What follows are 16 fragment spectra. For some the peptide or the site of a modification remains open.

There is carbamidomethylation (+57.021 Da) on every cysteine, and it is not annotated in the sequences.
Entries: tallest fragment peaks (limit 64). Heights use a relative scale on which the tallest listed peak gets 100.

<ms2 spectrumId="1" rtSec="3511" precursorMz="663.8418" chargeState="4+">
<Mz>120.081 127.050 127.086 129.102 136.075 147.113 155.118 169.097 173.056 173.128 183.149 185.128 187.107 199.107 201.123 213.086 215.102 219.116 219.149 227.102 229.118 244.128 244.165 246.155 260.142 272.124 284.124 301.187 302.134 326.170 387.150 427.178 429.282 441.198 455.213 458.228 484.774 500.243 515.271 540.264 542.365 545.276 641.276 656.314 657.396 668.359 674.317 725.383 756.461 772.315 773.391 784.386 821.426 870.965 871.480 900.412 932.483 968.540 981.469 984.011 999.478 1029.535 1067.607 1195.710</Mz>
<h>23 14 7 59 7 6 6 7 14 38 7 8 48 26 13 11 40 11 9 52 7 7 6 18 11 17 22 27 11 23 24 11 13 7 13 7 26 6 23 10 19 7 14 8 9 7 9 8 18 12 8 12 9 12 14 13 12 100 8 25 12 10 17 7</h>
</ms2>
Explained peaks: 147.113: y1, 244.165: y2, 301.187: y3, 429.282: y4, 542.365: y5, 657.396: y6, 756.461: y7, 871.480: y8, 968.540: y9, 484.774: y9^2, 1067.607: y10, 1195.710: y11, 821.426: y15^2, 870.965: y16^2, 984.011: y18^2, 173.056: b2, 272.124: b3, 387.150: b4, 129.102: y1-H2O, 244.128: a3, 284.124: internal DVS-H2O, 302.134: internal DVS, 326.170: internal PEV, 427.178: internal PDVD, 455.213: internal PEVE, 540.264: internal PDVDI, 641.276: internal PEVEGE, 668.359: internal PDVDIK
Possible identities:
1) GDVDVSLPEVEGEMKVPDVDIKGPK	very strong, 99%

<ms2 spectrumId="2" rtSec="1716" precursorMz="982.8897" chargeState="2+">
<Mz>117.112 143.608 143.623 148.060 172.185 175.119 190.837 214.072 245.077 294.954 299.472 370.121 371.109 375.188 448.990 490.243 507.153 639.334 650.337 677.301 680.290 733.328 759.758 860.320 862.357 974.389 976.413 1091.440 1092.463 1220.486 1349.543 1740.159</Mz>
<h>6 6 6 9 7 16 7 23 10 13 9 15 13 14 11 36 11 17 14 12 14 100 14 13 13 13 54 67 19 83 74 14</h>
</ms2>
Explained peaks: 175.119: y1, 490.243: y3, 733.328: y6, 976.413: y8, 1091.440: y9, 1220.486: y10, 860.320: y14-NH3^2, 245.077: internal DE
Possible identities:
1) LDEEEEEDNEGGEWER	very strong, 99%

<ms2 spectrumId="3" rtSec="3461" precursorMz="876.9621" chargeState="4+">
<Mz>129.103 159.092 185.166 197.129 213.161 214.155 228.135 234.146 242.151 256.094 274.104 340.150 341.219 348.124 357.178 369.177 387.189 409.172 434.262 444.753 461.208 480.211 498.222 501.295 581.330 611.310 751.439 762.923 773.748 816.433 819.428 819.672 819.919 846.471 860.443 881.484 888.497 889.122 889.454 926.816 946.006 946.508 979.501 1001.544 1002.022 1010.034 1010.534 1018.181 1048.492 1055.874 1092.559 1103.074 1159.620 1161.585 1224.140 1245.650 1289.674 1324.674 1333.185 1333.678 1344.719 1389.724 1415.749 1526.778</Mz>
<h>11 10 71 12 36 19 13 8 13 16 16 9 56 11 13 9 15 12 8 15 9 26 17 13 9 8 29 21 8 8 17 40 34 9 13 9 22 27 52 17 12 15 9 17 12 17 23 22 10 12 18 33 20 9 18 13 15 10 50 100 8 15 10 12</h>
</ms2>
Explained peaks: 234.146: y2, 434.262: y4, 581.330: y5, 751.439: y7, 888.497: y8, 444.753: y8^2, 501.295: y9^2, 1245.650: y11, 1344.719: y12, 1415.749: y13, 881.484: y16^2, 946.006: y17^2, 1010.034: y18^2, 1103.074: y19^2, 1159.620: y20^2, 1224.140: y21^2, 816.433: y21^3, 1333.185: y23^2, 889.122: y23^3, 1389.724: y24^2, 926.816: y24^3, 979.501: y26^3, 213.161: b2, 341.219: b3, 129.103: y1-H2O, 1324.674: y23-NH3^2, 185.166: a2, 214.155: internal QL-CO, 228.135: internal VQ, 242.151: internal QL, 256.094: internal DSA-H2O, 274.104: internal DSA, 348.124: internal SME, 357.178: internal QLD, 387.189: internal LDSA, 461.208: internal ISME, 159.092: immonium W, 889.454: y23^3 iso1, 946.508: y17^2 iso1, 1010.534: y18^2 iso1, 1333.678: y23^2 iso1
Possible identities:
1) LVQLDSAISMELWQEAFKAVEDIHGLFSLSK	very strong, 99%

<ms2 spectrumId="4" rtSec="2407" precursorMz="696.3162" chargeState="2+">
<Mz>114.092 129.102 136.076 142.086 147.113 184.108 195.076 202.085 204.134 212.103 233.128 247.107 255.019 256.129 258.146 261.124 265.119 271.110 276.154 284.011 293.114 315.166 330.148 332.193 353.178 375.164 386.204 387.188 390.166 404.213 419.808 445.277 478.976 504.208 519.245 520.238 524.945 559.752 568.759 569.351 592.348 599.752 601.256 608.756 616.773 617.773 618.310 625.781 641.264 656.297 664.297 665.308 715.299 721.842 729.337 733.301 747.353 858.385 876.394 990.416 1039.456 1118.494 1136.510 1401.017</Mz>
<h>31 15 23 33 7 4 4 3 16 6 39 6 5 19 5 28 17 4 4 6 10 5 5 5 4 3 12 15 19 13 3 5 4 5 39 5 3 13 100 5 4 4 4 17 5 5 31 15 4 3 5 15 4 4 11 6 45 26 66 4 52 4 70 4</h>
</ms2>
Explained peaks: 147.113: y1, 276.154: y2, 404.213: y3, 519.245: y4, 618.310: y5, 747.353: y6, 876.394: y7, 1039.456: y8, 520.238: y8^2, 1136.510: y9, 568.759: y9^2, 625.781: y10^2, 142.086: b1, 256.129: b2, 353.178: b3, 129.102: y1-H2O, 258.146: y2-H2O, 386.204: y3-H2O, 387.188: y3-NH3, 729.337: y6-H2O, 858.385: y7-H2O, 1118.494: y9-H2O, 559.752: y9-H2O^2, 616.773: y10-H2O^2, 114.092: a1, 184.108: internal NP-CO, 212.103: internal NP, 233.128: internal PY-CO, 261.124: internal PY, 265.119: internal YE-CO, 293.114: internal YE, 375.164: internal NPY, 390.166: internal PYE, 504.208: internal NPYE, 733.301: internal PYEEVD, 136.076: immonium Y
Possible identities:
1) [+42.0106]-VNPYEEVDQEK	very strong, 99%

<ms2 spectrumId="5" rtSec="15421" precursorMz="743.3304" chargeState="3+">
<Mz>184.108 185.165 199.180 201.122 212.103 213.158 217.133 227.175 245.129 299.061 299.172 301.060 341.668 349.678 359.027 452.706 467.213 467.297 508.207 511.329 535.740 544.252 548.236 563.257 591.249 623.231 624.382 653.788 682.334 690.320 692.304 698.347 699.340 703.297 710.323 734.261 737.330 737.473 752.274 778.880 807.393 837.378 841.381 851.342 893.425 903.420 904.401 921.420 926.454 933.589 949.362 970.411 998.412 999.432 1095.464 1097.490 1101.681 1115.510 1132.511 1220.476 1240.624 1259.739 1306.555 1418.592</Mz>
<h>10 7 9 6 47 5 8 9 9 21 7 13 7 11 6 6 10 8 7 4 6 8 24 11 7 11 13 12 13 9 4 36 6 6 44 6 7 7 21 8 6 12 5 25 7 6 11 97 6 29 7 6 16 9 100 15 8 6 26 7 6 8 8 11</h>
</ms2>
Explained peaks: 508.207: y4, 623.231: y5, 752.274: y6, 851.342: y7, 998.412: y8, 1095.464: y9, 548.236: y9^2, 1306.555: y11, 653.788: y11^2, 563.257: b4, 710.323: b5, 921.420: b7, 1132.511: b9, 734.261: y6-H2O, 903.420: b7-H2O, 904.401: b7-NH3, 452.706: b7-NH3^2, 682.334: a5, 893.425: a7, 184.108: internal PN-CO, 212.103: internal PN, 217.133: internal FP-CO, 245.129: internal FP, 703.297: internal PFVEDD
Possible identities:
1) ERYNFPNPNPFVEDDMDK via the M+1 peak	strong, 90%

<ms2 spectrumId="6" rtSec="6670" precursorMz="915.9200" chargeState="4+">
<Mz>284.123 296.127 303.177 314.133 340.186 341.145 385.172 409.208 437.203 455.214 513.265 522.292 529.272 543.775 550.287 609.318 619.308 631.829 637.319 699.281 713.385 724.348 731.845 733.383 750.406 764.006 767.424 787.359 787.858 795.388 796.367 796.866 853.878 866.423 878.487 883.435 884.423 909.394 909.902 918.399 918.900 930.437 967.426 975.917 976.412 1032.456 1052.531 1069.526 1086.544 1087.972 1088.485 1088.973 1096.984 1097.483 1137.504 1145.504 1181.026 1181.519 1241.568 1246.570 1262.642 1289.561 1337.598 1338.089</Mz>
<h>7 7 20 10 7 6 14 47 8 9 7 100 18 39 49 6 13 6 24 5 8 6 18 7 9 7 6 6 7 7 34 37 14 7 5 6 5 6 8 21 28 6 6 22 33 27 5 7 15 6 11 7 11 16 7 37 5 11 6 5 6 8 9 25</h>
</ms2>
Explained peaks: 303.177: y2, 529.272: y4, 1086.544: y8, 543.775: y8^2, 731.845: y12^2, 796.367: y13^2, 853.878: y14^2, 918.399: y15^2, 975.917: y16^2, 1032.456: y17^2, 1096.984: y18^2, 1145.504: y19^2, 764.006: y19^3, 1181.026: y20^2, 1337.598: y23^2, 883.435: y7-NH3, 1069.526: y8-NH3, 1241.568: y10-NH3, 787.359: y13-H2O^2, 787.858: y13-NH3^2, 909.394: y15-H2O^2, 1087.972: y18-H2O^2, 314.133: internal PSE, 340.186: internal PEL, 385.172: internal PSEA, 455.214: internal PELD, 699.281: internal PELDED, 796.866: y13^2 iso1, 909.902: y15-H2O^2 iso1, 918.900: y15^2 iso1, 976.412: y16^2 iso1, 1097.483: y18^2 iso1, 1181.519: y20^2 iso1, 1338.089: y23^2 iso1
Possible identities:
1) [+43.0058]-QEMLLSLKPSEAPELDEDEGFGDWSQRPEQR via the M+1 peak	weak, 60%
2) [+43.0058]-Q[+0.9840]EMLLSLKPSEAPELDEDEGFGDWSQRPEQR	very weak, 25%
The 1 Da shift has two readings: isotope or deamidation.

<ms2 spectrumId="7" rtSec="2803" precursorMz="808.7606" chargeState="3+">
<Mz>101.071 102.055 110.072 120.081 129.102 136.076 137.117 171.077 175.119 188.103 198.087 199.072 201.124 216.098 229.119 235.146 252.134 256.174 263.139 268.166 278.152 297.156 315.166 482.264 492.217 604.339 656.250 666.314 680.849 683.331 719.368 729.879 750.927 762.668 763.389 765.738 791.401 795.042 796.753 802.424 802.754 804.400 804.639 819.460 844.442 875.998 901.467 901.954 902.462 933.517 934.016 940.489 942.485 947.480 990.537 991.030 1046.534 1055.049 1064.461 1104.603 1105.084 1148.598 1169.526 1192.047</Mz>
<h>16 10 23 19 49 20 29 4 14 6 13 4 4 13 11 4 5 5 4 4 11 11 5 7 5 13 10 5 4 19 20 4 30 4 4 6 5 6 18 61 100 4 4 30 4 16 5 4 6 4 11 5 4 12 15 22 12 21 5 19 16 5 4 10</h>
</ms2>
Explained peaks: 175.119: y1, 604.339: y5, 719.368: y6, 947.480: y8, 1046.534: y9, 750.927: y13^2, 819.460: y14^2, 875.998: y15^2, 933.517: y16^2, 990.537: y17^2, 1055.049: y18^2, 1104.603: y19^2, 765.738: y20^3, 216.098: b2, 315.166: b3, 198.087: b2-H2O, 199.072: b2-NH3, 297.156: b3-H2O, 656.250: b6-NH3, 680.849: b12-NH3^2, 844.442: b15-NH3^2, 901.467: b16-H2O^2, 901.954: b16-NH3^2, 101.071: a1, 188.103: a2, 802.424: prec-H2O^3, 802.754: prec-NH3^3, 201.124: internal VE-CO, 229.119: internal VE, 102.055: immonium E, 110.072: immonium H, 902.462: b16-NH3^2 iso1, 934.016: y16^2 iso1, 991.030: y17^2 iso1
Possible identities:
1) QSVENDIHGLRKVIDDTNITR via the M+1 peak	strong, 90%

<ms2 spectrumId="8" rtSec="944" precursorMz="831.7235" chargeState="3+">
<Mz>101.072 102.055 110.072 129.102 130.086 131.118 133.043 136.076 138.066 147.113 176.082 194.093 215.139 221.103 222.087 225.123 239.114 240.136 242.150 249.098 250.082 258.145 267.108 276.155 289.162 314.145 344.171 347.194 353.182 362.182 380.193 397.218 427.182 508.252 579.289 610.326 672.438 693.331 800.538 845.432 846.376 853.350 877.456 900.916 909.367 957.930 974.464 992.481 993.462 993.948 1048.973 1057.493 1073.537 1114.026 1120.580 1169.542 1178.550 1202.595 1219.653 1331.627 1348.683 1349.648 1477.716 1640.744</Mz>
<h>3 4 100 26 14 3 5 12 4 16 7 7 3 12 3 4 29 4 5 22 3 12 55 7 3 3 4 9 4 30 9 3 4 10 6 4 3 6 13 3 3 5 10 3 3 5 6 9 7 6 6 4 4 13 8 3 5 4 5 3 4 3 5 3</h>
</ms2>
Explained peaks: 147.113: y1, 276.155: y2, 347.194: y3, 877.456: y7, 992.481: y8, 1120.580: y9, 1219.653: y10, 610.326: y10^2, 1348.683: y11, 1477.716: y12, 900.916: y14^2, 957.930: y15^2, 993.462: y16^2, 1057.493: y17^2, 1114.026: y18^2, 1178.550: y19^2, 267.108: b2, 380.193: b3, 508.252: b4, 579.289: b5, 693.331: b6, 427.182: b7^2, 129.102: y1-H2O, 130.086: y1-NH3, 258.145: y2-H2O, 974.464: y8-H2O, 1048.973: y17-NH3^2, 1169.542: y19-H2O^2, 249.098: b2-H2O, 362.182: b3-H2O, 239.114: a2, 215.139: internal TL, 242.150: internal LQ, 314.145: internal QAN, 101.072: immonium Q, 102.055: immonium E, 110.072: immonium H, 133.043: immonium C(cam), 136.076: immonium Y
Possible identities:
1) HELQANCYEEVKDRCTLAEK	very strong, 99%

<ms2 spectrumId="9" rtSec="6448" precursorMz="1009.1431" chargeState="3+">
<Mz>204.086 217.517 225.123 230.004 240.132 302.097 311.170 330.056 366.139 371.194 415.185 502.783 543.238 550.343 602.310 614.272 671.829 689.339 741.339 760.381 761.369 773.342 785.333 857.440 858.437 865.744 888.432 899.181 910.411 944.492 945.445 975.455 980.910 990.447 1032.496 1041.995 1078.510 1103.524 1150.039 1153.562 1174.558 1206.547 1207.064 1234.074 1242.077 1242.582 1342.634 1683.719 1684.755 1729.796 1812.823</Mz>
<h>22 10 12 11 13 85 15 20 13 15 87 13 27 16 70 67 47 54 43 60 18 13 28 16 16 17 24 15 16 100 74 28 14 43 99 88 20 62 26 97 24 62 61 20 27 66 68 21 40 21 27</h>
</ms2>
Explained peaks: 602.310: y6, 689.339: y7, 760.381: y8, 888.432: y10, 975.455: y11, 1032.496: y12, 1103.524: y13, 1174.558: y14, 1342.634: y16, 671.829: y16^2, 1041.995: y23^2, 1206.547: y27^2, 1242.077: y28^2, 302.097: b2, 415.185: b3, 543.238: b4, 614.272: b5, 785.333: b7, 1683.719: b16, 240.132: internal APA, 311.170: internal APAA, 1242.582: y28^2 iso1
Possible identities:
1) [+43.0058]-EELQANGSAPAADKEEPAAAGSGAASPSAAEK	strong, 90%

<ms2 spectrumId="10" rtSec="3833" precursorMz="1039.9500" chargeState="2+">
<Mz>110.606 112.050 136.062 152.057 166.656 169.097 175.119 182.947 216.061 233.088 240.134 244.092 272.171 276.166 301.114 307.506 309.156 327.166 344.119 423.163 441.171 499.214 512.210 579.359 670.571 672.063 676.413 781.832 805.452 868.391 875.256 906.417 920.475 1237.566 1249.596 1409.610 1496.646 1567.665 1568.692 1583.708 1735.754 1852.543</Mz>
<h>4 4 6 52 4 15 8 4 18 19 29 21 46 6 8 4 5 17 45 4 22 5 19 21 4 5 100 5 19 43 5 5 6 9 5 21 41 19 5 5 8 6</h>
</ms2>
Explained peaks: 175.119: y1, 272.171: y2, 579.359: y5, 676.413: y6, 805.452: y7, 920.475: y8, 1237.566: y11, 1409.610: y13, 1496.646: y14, 868.391: y17^2, 216.061: b2, 344.119: b3, 441.171: b4, 512.210: b5, 423.163: b4-H2O, 169.097: internal PA, 240.134: internal PAA, 244.092: internal DQ, 327.166: internal PAAS, 499.214: internal PAASGD
Possible identities:
1) [+43.0058]-GDQPAASGDSDDDEPPPLPR	very strong, 99%

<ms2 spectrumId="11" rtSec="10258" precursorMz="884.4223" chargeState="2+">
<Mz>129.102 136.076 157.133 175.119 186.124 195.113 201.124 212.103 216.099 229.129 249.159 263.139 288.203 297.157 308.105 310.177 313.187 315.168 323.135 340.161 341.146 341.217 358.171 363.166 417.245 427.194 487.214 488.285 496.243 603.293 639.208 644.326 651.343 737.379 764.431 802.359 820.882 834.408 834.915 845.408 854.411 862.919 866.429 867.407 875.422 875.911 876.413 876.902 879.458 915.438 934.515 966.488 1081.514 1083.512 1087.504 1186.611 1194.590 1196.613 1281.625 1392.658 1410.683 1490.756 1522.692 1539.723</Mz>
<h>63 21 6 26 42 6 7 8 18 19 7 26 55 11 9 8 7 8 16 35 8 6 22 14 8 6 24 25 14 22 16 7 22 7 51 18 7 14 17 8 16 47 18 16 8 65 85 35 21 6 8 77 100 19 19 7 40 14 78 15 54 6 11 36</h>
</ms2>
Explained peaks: 175.119: y1, 288.203: y2, 417.245: y3, 488.285: y4, 651.343: y5, 764.431: y6, 879.458: y7, 966.488: y8, 1081.514: y9, 1194.590: y10, 1281.625: y11, 1410.683: y12, 1539.723: y13, 834.408: y14^2, 229.129: b2, 358.171: b3, 487.214: b4, 802.359: b7, 1392.658: y12-H2O, 1522.692: y13-NH3, 212.103: b2-NH3, 340.161: b3-H2O, 341.146: b3-NH3, 875.422: prec-H2O^2, 875.911: prec-NH3^2, 201.124: internal SL, 136.076: immonium Y, 834.915: y14^2 iso1, 876.413: prec-NH3^2 iso1
Possible identities:
1) [+43.0058]-GKEESLDSDLYAELR	very strong, 99%

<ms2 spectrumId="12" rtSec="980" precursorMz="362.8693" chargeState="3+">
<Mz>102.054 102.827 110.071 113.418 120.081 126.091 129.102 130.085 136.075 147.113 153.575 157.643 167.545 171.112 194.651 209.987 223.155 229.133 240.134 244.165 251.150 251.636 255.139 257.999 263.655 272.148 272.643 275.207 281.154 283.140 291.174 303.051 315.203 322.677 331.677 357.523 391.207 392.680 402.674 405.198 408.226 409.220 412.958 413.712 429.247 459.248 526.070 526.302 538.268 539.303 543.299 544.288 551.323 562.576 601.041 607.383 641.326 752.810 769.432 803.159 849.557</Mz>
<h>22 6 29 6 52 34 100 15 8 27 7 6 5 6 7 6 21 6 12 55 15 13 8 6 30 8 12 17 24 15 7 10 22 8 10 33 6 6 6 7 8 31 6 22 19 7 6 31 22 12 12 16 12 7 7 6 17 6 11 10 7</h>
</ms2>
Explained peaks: 147.113: y1, 244.165: y2, 315.203: y3, 429.247: y4, 526.302: y5, 263.655: y5^2, 641.326: y6, 769.432: y7, 171.112: b1, 281.154: b4^2, 129.102: y1-H2O, 130.085: y1-NH3, 255.139: y5-NH3^2, 543.299: b4-H2O, 272.148: b4-H2O^2, 272.643: b4-NH3^2, 413.712: b7-NH3^2, 283.140: internal PNA, 120.081: immonium F
Possible identities:
1) [+42.0106]-KFKDPNAPK	very strong, 99%

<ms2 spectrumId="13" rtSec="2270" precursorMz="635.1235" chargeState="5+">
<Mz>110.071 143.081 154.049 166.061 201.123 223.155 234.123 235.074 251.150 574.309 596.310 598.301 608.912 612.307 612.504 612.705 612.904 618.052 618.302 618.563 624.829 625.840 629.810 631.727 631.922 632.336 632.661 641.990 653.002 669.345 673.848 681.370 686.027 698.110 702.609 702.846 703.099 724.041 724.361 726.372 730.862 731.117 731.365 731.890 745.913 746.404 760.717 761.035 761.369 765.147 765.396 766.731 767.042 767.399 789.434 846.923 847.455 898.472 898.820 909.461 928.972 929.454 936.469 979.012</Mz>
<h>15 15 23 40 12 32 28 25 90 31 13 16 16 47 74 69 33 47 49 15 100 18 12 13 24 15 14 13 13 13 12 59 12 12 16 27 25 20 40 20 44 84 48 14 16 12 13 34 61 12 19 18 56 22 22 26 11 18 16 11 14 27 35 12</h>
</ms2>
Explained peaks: 574.309: y10^2, 624.829: y11^2, 681.370: y12^2, 846.923: y15^2, 612.307: y26^5, 251.150: b2, 936.469: b8, 731.365: b12-NH3^2, 223.155: a2, 110.071: immonium H, 612.504: y26^5 iso1, 612.705: y26^5 iso2, 612.904: y26^5 iso3
Possible identities:
1) LHIDTENLREEKDSEITSTRDELLSAR via the M+1 peak	weak, 55%
2) something unlisted	weak, 45%

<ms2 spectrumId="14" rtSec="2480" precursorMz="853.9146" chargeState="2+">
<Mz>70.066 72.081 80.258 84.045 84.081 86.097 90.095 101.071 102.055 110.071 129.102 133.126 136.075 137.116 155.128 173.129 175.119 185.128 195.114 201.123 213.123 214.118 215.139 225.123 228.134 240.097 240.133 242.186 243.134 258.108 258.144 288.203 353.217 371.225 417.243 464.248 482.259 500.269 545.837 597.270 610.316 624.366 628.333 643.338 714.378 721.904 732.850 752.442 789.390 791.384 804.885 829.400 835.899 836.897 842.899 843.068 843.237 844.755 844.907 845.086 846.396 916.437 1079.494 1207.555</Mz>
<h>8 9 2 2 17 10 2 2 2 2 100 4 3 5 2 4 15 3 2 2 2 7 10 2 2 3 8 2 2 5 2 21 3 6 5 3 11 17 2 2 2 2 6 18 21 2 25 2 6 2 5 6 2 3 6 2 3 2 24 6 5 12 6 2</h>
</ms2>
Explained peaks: 175.119: y1, 288.203: y2, 417.243: y3, 643.338: y5, 714.378: y6, 829.400: y7, 916.437: y8, 1079.494: y9, 1207.555: y10, 732.850: y12^2, 789.390: y13^2, 243.134: b2, 371.225: b3, 500.269: b4, 628.333: b5, 791.384: b6, 225.123: b2-H2O, 353.217: b3-H2O, 482.259: b4-H2O, 610.316: b5-H2O, 102.055: a1, 215.139: a2, 844.907: prec-H2O^2, 240.097: internal EQ-H2O, 240.133: internal KE-H2O, 242.186: internal LK, 258.108: internal EQ, 258.144: internal KE, 70.066: immonium P, 84.045: immonium E-H2O, 84.081: immonium K-NH3, 86.097: immonium L/I, 101.071: immonium Q, 136.075: immonium Y
Possible identities:
1) ELKEQYSDAPEEIR	very strong, 99%

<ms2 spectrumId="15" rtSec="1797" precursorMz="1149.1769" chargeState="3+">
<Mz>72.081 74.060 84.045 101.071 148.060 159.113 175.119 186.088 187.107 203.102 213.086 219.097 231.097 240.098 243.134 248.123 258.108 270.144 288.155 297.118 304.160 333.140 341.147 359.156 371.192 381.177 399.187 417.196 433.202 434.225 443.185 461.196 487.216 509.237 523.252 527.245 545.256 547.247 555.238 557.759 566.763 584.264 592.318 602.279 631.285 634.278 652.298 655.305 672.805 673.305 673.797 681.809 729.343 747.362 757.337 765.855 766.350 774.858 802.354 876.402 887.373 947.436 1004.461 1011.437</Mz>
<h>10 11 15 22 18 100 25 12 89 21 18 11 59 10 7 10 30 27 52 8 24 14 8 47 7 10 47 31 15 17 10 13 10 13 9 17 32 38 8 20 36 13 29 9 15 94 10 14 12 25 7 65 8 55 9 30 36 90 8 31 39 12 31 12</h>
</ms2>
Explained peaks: 175.119: y1, 304.160: y2, 433.202: y3, 547.247: y4, 634.278: y5, 747.362: y6, 876.402: y7, 947.436: y8, 1004.461: y9, 566.763: y10^2, 631.285: y11^2, 681.809: y12^2, 557.759: y10-H2O^2, 672.805: y12-H2O^2, 240.098: internal GAE-H2O, 258.108: internal GAE, 341.147: internal TEQ-H2O, 359.156: internal TEQ, 371.192: internal GAEL, 72.081: immonium V, 74.060: immonium T, 84.045: immonium E-H2O, 101.071: immonium Q
Possible identities:
1) LAEQAERYDDMATCMKAVTEQGAELSNEER	strong, 90%

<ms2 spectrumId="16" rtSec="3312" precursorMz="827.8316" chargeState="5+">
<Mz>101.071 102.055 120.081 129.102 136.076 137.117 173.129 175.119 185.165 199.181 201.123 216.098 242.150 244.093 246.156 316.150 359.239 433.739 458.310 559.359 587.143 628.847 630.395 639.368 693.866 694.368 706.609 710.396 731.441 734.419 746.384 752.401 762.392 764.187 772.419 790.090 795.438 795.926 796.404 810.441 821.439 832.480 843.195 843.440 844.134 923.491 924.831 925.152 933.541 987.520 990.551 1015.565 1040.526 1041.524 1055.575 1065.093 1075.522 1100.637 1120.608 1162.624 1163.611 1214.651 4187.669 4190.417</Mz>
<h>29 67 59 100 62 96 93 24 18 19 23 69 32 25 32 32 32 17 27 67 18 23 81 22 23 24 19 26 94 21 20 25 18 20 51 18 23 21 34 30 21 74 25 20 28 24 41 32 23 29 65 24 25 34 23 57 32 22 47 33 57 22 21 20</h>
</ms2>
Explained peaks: 175.119: y1, 246.156: y2, 359.239: y3, 458.310: y4, 559.359: y5, 630.395: y6, 731.441: y7, 832.480: y8, 933.541: y9, 990.551: y10, 1162.624: y12, 201.123: b2, 316.150: b3, 1015.565: b18^2, 1065.093: b19^2, 710.396: b19^3, 1100.637: b20^2, 1214.651: b22^2, 924.831: b25^3, 173.129: a2, 216.098: internal NT, 242.150: internal IGA, 244.093: internal QD, 101.071: immonium Q, 102.055: immonium E, 136.076: immonium Y
Possible identities:
1) SIDLKDKYKNIGAKLVQDVANNTNEEAGDGTTTATVLAR via the M+1 peak	weak, 55%
2) SIDLKDKYKNIGAKLVQDVANNTN[+0.9840]EEAGDGTTTATVLAR	very weak, 20%
3) SIDLKDKYKNIGAKLVQDVANN[+0.9840]TNEEAGDGTTTATVLAR	very weak, 10%
4) SIDLKDKYKNIGAKLVQDVAN[+0.9840]NTNEEAGDGTTTATVLAR	very weak, 5%

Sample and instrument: Species of origin: Homo sapiens. The protein sample was treated with trypsin for digestion. Fragment ions were generated by HCD.